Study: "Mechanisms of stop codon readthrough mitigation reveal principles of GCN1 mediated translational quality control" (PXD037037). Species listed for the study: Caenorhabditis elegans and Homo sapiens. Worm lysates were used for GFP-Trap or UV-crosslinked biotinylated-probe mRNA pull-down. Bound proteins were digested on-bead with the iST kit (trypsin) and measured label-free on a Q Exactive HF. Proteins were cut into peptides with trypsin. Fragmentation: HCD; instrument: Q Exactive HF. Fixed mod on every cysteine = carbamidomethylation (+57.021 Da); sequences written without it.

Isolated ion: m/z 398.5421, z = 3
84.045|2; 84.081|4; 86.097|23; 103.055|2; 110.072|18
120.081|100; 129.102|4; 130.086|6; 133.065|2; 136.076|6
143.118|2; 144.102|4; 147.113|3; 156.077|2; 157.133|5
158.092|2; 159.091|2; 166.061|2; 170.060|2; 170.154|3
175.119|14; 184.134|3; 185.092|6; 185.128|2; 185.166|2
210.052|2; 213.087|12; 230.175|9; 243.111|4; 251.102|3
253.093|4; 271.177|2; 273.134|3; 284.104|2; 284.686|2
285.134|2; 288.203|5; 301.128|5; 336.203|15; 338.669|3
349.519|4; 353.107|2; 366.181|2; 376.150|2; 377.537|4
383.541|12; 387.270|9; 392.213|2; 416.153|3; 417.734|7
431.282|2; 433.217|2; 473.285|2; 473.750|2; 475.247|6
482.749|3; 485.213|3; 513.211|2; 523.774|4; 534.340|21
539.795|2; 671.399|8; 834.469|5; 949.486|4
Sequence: FPDYHFVIR - very strong, 99%
Molecular formula: C59H80N14O13
Monoisotopic mass: 1192.6029 Da
Error: +1.3 ppm
Matched intensity: 72%
Bonds covered: 8 of 8
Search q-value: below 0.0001
Protein: Putative UDP-glucuronosyltransferase ugt-46 (ugt-46, Q10941)
Residues: 323-331
Precursor neutral mass: 1192.604 Da
Residues the ladder does not order: none
Peaks accounted for: 86.097 -> L/I immonium; 110.072 -> H immonium; 120.081 -> F immonium; 136.076 -> Y immonium; 158.092 -> y1-NH3; 175.119 -> y1; 185.092 -> int PD-CO; 213.087 -> int PD; 271.177 -> y2-NH3; 273.134 -> int YH-CO; 285.134 -> int HF; 288.203 -> y2; 301.128 -> int YH; 336.203 -> y5^2+; 349.519 -> y8^3+; 376.150 -> int PDY; 387.270 -> y3; 416.153 -> int DYH; 417.734 -> y6^2+; 475.247 -> y7^2+; 513.211 -> int PDYH; 523.774 -> y8^2+; 534.340 -> y4; 671.399 -> y5; 834.469 -> y6; 949.486 -> y7